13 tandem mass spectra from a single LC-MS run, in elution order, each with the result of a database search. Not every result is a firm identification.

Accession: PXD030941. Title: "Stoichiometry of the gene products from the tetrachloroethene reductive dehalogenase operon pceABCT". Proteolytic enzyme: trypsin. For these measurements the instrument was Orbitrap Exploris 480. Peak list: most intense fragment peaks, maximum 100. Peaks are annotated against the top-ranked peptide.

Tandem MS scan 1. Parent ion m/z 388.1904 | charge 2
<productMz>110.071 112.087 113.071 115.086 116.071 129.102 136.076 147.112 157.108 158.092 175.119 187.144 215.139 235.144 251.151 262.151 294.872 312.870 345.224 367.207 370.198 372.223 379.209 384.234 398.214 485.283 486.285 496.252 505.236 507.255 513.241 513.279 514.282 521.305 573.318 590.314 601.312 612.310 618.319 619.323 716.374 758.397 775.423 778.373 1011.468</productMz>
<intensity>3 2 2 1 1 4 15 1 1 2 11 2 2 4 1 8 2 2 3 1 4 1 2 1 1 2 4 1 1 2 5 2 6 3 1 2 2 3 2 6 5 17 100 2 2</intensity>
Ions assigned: y1 147.112; y4 398.214; y5 513.241; y6 612.310; y1-H2O 129.102; a2 235.144; imm H 110.071; imm Y 136.076
Putative peptide: YVDGHGK - likely

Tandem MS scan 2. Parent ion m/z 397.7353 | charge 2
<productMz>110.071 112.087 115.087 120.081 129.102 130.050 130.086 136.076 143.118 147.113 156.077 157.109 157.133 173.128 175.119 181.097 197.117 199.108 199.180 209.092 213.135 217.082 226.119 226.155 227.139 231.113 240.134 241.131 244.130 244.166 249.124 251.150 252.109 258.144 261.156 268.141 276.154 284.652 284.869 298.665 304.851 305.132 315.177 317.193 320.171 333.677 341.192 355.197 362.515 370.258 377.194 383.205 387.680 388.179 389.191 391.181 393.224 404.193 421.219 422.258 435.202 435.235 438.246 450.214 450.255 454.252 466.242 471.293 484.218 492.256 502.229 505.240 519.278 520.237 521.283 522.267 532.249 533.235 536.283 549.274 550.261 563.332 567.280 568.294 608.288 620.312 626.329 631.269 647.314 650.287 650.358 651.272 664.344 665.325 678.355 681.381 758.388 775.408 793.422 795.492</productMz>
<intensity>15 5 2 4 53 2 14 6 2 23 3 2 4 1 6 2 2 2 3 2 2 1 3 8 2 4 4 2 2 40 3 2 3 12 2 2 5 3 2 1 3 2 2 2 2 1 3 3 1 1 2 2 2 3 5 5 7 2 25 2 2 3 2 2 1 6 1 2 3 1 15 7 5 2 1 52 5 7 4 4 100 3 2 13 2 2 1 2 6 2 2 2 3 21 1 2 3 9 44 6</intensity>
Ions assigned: y1 175.119; y3 317.193; y4 454.252; y5 568.294; y5²⁺ 284.652; y6 681.381; y6²⁺ 341.192; y1-H2O 157.109; a2 199.180; imm H 110.071; imm R-NH3 112.087
Putative peptide: IINHAAR - possible

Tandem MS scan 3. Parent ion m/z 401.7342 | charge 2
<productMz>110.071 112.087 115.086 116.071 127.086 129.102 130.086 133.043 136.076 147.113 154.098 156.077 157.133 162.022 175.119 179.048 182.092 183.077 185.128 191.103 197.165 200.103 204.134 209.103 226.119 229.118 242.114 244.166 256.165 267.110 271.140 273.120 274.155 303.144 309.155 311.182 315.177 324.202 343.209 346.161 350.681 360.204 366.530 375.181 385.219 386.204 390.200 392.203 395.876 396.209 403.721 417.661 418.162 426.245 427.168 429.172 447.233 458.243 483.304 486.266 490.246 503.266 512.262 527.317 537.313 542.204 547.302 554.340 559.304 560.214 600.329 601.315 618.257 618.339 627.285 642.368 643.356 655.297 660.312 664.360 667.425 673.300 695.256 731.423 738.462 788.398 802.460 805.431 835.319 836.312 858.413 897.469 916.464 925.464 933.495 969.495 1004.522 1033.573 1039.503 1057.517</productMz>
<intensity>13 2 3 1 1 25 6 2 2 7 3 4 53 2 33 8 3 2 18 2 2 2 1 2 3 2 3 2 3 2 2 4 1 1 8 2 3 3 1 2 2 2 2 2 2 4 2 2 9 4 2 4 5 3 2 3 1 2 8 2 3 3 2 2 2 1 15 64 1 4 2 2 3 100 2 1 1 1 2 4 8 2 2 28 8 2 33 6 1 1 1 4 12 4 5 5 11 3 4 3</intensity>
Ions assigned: y1 147.113; y2 244.166; y4 547.302; y4²⁺ 274.155; y5 618.339; y6 731.423; b2 185.128; b3 256.165; b5 559.304; y1-H2O 129.102; y1-NH3 130.086; y4-CH4SO 483.304; y5-CH4SO 554.340; y5-NH3 601.315; y6-CH4SO 667.425; a2 157.133; parent 802.460; AM[Oxidation]R internal 375.181; imm R-NH3 112.087
Putative peptide: ALAM[Oxidation]RPK - likely
Another precursor seems to contribute: QAAQYRPQNK (3+), giving b2 200.103; b3 271.140; y4 486.266; y5 642.368; y6 805.431; y7 933.495; y8 1004.522; b9 1057.517

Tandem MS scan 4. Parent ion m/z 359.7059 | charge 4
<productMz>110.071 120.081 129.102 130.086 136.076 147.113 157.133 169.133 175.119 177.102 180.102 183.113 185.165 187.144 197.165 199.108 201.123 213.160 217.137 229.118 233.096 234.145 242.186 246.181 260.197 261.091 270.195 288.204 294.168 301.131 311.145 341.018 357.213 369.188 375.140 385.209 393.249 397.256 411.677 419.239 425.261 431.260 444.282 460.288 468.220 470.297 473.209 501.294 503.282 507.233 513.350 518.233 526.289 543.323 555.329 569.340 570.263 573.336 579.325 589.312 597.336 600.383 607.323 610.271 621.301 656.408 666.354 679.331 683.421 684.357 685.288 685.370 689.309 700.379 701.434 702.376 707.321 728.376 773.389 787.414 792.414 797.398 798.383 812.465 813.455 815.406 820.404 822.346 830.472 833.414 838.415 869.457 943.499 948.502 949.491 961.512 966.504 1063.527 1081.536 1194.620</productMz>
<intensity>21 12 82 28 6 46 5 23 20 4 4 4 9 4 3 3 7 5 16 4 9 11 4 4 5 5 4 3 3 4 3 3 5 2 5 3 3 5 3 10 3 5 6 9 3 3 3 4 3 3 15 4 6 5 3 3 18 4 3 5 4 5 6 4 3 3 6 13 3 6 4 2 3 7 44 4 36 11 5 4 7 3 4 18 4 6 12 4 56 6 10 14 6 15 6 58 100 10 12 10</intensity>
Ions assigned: y1 147.113; y2 260.197; y3 397.256; y7 869.457; y8 966.504; y9 1081.536; y10 1194.620; b2 242.186; b4 470.297; y1-H2O 129.102; y1-NH3 130.086; y8-H2O 948.502; y8-NH3 949.491; y9-H2O 1063.527; b3-H2O²⁺ 169.133; KLD internal 357.213; SRND internal 473.209; PSRND internal 570.263; PSRNDH internal 707.321; imm H 110.071
Putative peptide: LKLDPSRNDHLK - confident
Chemical formula: C62H106N20O19; Explained intensity: 43%; Order not shown by the fragments: L1-K2, S6-D9

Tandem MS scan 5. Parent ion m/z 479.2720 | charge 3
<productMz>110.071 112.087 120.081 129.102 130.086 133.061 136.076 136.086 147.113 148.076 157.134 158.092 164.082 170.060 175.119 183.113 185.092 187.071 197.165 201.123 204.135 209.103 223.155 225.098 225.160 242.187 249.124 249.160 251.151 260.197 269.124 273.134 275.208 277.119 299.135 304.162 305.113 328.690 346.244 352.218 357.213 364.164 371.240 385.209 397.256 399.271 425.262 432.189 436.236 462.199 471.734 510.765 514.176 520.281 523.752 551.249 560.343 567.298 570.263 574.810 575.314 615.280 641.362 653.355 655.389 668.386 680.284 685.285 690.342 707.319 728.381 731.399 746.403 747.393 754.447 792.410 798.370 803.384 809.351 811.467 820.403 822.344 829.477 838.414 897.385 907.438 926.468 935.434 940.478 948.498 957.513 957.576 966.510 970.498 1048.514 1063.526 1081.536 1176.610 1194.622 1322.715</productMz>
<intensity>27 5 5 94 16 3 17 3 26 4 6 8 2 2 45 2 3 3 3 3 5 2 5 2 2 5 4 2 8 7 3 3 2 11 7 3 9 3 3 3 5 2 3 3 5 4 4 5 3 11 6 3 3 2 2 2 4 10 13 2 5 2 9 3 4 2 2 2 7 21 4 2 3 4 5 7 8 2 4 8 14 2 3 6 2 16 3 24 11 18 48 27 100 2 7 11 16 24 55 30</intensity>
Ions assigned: y1 147.113; y2 260.197; y3 397.256; y8 966.510; y9 1081.536; y10 1194.622; y11 1322.715; b2 242.187; b9²⁺ 520.281; b10 1176.610; y1-H2O 129.102; y1-NH3 130.086; y8-H2O 948.498; y9-H2O 1063.526; y11-NH3²⁺ 653.355; b2-NH3 225.160; KLD internal 357.213; PSRND internal 570.263; PSRNDH internal 707.319; imm H 110.071; imm R-NH3 112.087
Putative peptide: LKLDPSRNDHLK - probable
Chemical formula: C62H106N20O19; Explained intensity: 49%; Order not shown by the fragments: P5-D9

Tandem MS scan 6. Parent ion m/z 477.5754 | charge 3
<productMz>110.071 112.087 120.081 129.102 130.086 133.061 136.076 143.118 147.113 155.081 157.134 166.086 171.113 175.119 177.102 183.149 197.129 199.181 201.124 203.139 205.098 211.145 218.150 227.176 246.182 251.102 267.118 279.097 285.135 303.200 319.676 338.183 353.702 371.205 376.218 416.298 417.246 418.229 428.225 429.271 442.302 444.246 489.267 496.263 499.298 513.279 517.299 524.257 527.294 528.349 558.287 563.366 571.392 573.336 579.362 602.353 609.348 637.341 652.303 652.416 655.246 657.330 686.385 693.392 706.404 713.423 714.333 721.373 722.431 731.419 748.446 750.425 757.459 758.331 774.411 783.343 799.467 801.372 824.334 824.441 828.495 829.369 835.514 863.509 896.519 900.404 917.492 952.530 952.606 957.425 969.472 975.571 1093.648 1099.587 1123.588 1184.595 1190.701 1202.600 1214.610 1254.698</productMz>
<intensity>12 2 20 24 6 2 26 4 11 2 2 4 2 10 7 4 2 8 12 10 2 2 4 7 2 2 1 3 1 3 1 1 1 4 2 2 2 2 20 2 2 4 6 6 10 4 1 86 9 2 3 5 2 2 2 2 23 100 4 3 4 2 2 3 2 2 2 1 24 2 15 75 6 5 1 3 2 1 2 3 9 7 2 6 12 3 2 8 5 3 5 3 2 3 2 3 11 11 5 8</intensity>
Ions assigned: y1 147.113; y2 246.182; y3 303.200; y4 418.229; y5 489.267; y6 602.353; y11 1202.600; b6 758.331; b7 829.369; y1-H2O 129.102; y1-NH3 130.086; y11-H2O 1184.595; a2 201.124; a7 801.372; imm R-NH3 112.087
Putative peptide: DIERDEAIADGVK - probable
Chemical formula: C59H99N17O24; Explained intensity: 12%; Order not shown by the fragments: D1-I2, E3-E6
Another precursor seems to contribute: RVDGVYDSDPLKNPEAK (4+), giving y2 218.150; b3 371.205; b4 428.225; y4 444.246; b5 527.294; y5 558.287; y6 686.385; y7 799.467; y8 896.519

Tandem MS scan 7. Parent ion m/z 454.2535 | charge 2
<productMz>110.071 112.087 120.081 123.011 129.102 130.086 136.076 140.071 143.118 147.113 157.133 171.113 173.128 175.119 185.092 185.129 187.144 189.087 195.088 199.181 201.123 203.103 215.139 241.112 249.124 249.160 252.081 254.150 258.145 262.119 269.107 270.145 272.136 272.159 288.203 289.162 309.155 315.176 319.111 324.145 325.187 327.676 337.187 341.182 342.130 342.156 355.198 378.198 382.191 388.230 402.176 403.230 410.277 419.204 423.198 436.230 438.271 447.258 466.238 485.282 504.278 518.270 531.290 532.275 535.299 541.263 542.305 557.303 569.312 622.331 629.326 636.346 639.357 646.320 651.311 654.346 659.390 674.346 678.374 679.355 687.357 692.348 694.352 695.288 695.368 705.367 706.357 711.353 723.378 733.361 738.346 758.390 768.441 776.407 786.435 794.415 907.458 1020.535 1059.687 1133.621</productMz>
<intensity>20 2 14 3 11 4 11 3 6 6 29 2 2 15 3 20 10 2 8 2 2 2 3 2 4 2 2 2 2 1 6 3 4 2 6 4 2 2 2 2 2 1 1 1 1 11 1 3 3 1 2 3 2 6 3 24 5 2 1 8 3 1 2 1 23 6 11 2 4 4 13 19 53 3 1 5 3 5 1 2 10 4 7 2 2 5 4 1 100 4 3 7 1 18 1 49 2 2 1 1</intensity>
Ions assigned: y1 175.119; y2 289.162; y3 436.230; y4 535.299; y5 636.346; y6 723.378; y7 794.415; b2 185.129; b3 272.159; y2-NH3 272.136; y3-NH3 419.204; y4-NH3 518.270; y6-H2O 705.367; y6-NH3 706.357; y7-H2O 776.407; b3-H2O 254.150; b4-H2O 355.198; a2 157.133; TV-CO internal 173.128; ST internal 189.087; TV internal 201.123; FN internal 262.119; imm R-NH3 112.087; imm F 120.081
Putative peptide: LASTVFNR - confident
Chemical formula: C40H66N12O12; Explained intensity: 50%; Order not shown by the fragments: none

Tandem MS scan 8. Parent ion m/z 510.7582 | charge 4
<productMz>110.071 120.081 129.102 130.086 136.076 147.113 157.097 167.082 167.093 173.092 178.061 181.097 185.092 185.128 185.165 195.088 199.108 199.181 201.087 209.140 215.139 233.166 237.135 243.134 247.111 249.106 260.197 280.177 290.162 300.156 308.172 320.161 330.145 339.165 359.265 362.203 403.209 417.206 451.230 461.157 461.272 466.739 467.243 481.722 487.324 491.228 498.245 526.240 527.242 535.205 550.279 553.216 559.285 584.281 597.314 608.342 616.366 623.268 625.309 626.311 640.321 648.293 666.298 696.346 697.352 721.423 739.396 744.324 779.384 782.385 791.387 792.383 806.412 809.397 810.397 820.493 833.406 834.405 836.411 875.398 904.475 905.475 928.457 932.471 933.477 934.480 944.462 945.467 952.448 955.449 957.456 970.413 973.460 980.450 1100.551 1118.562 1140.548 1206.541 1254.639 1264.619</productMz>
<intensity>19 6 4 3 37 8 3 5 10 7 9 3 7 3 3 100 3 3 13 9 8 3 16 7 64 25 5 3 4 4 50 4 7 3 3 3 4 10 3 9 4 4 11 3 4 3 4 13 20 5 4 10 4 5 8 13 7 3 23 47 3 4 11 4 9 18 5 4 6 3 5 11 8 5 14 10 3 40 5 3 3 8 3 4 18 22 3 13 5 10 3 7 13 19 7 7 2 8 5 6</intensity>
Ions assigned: no assignments
Putative peptide: none found

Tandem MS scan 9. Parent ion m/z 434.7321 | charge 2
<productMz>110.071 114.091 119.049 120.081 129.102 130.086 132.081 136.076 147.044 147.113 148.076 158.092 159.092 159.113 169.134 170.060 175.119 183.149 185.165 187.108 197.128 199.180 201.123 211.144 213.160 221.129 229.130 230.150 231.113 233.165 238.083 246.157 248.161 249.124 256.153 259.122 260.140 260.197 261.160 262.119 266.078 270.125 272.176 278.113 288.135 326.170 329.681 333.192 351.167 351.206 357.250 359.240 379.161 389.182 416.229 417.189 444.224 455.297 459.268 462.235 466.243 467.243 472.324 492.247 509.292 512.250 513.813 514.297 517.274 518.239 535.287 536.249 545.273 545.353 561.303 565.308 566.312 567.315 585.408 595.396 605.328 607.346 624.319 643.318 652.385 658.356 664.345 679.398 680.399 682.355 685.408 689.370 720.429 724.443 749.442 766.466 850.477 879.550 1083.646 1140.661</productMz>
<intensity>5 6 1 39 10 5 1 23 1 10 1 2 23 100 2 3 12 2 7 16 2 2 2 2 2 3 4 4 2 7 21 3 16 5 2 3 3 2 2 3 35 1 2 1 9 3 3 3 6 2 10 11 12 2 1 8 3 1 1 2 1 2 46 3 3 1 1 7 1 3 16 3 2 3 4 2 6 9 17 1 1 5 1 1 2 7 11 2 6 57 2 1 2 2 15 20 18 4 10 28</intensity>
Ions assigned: y1 147.113; y2 248.161; y4 535.287; y5 682.355; b2 187.108; y1-H2O 129.102; y1-NH3 130.086; y2-H2O 230.150; y3-H2O 416.229; y4-H2O 517.274; y5-H2O 664.345; a2 159.113; TWT internal 389.182; FTWT internal 536.249; imm F 120.081; imm W 159.092
Putative peptide: SVFTWTK - possible

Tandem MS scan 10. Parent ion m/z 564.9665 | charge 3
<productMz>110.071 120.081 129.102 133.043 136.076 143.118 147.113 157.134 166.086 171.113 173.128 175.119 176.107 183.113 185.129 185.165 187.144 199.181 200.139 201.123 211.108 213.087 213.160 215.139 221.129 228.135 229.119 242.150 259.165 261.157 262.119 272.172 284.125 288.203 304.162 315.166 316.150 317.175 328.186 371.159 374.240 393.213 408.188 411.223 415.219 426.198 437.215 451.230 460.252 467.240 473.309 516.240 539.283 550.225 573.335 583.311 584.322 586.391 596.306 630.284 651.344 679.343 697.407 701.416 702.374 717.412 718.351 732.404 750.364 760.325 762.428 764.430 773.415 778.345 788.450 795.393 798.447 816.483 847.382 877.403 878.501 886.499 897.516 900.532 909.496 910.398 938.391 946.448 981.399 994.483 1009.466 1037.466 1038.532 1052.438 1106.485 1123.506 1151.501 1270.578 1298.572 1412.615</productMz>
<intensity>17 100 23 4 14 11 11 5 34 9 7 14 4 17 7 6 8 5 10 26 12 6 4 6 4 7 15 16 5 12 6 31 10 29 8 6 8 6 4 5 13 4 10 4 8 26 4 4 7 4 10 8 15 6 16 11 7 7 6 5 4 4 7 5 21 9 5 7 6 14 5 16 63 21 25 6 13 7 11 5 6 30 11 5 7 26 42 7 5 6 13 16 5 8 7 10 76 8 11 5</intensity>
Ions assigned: y1 147.113; y3²⁺ 187.144; y6 717.412; y7 816.483; b5 550.225; b8 877.403; y1-H2O 129.102; b7-H2O 760.325; imm H 110.071
Putative peptide: HPEDALDVVQESIIK - likely

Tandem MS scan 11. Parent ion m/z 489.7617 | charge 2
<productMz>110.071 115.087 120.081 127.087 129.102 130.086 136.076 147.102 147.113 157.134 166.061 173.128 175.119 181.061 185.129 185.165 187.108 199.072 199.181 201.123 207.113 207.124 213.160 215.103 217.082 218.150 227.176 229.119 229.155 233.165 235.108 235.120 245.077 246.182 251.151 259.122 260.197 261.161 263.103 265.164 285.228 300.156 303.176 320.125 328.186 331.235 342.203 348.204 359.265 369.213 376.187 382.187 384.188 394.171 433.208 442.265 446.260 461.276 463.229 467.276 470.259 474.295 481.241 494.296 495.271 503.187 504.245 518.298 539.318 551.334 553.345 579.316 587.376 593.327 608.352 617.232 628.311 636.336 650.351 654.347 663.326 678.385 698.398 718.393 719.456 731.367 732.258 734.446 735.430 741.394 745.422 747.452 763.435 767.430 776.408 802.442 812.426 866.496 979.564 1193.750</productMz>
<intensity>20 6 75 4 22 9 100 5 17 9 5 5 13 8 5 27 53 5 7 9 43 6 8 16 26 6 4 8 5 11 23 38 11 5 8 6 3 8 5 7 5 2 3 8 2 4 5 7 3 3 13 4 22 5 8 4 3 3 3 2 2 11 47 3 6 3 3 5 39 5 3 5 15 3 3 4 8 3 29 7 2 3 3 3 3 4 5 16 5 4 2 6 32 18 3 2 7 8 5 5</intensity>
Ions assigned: y1 147.113; y2 246.182; y3 359.265; y4 474.295; y5 587.376; y6 734.446; b2 245.077; y1-H2O 129.102; y1-NH3 130.086; y2-NH3 229.155; a2 217.082; DLV internal 328.186; LDL internal 342.203; FLD internal 376.187; imm F 120.081
Putative peptide: DEFLDLVK - probable
Chemical formula: C45H71N9O15; Explained intensity: 21%; Order not shown by the fragments: D1-E2

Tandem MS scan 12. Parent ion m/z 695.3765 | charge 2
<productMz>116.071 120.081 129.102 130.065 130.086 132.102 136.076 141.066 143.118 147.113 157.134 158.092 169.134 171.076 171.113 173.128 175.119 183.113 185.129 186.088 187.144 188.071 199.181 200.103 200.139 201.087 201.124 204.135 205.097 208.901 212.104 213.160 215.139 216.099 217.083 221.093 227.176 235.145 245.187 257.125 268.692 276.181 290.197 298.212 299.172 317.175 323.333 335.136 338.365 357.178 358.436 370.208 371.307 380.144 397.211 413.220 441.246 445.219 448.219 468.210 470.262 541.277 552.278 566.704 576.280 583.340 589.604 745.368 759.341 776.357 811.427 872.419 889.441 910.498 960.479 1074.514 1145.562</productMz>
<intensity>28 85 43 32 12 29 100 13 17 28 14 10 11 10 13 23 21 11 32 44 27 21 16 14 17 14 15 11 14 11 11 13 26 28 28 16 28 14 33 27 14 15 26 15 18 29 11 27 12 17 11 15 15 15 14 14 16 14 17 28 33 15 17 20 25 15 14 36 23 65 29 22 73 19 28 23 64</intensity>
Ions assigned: y1 132.102; y2 245.187; b2 221.093; b3 335.136; b4 448.219; b5 576.280; b7 776.357; b8 889.441; b9 960.479; b10 1074.514; b11 1145.562; y2-H2O 227.176; y3-H2O 298.212; b8-NH3 872.419; ANA internal 257.125; LAN internal 299.172; ALAN internal 370.208; imm Y 136.076
Putative peptide: YGNLQEALANALL - probable
Chemical formula: C62H100N16O20; Explained intensity: 34%; Order not shown by the fragments: Y1-G2, E6-A7

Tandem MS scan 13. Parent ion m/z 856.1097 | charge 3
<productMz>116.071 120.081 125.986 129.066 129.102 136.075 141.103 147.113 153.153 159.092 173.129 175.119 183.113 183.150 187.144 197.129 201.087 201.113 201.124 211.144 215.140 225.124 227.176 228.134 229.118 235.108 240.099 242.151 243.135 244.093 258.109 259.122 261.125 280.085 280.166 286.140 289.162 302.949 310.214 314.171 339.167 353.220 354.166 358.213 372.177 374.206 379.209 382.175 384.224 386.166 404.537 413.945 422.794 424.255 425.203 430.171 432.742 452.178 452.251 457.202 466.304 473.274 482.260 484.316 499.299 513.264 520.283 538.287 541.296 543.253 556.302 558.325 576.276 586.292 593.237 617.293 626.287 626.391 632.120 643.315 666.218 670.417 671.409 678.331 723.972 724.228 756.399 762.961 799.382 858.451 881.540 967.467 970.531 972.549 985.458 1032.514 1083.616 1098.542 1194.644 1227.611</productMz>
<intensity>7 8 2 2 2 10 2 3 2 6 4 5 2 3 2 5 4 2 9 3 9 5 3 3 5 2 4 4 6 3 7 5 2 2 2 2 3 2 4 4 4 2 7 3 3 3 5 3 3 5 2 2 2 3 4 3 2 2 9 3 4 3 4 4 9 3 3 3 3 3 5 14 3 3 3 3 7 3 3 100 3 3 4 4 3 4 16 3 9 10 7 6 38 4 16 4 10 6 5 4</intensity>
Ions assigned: y1 175.119; y2 289.162; y5 643.315; y6 756.399; y8 970.531; y9 1083.616; b2 243.135; b3 372.177; b5 556.302; b7 799.382; b8 985.458; b9 1098.542; y5-NH3 626.287; y10-NH3 1194.644; b2-H2O 225.124; b3-H2O 354.166; b4-H2O 425.203; b5-H2O 538.287; a2 215.140; IP-CO internal 183.150; EA internal 201.087; LD-CO internal 201.124; IP internal 211.144; IL internal 227.176; LD internal 229.118; QE-H2O internal 240.099; IQ internal 242.151; DQ internal 244.093; QE internal 258.109; LEA internal 314.171; QEQ internal 386.166; DQW internal 430.171; LDQW internal 543.253; imm W 159.092
Putative peptide: ELEALDQWIQEQILTIPQENR - confident
Chemical formula: C113H180N30O38; Explained intensity: 56%; Order not shown by the fragments: E1-L2, A4-L5, D6-Q7, Q10-Q12, L14-T15, P17-E19